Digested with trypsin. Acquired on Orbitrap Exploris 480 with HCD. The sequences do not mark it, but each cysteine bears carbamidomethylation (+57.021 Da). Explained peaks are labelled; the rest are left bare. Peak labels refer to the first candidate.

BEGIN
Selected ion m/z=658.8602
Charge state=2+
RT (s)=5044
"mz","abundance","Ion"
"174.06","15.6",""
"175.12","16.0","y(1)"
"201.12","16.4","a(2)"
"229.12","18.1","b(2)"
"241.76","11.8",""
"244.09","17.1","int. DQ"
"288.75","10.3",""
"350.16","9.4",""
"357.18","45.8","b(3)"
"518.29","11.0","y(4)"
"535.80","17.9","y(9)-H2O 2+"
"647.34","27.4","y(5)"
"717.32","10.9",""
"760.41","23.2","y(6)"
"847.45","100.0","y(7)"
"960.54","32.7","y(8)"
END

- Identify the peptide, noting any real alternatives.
  IDQISLEEITR
Chance of being right: 0.90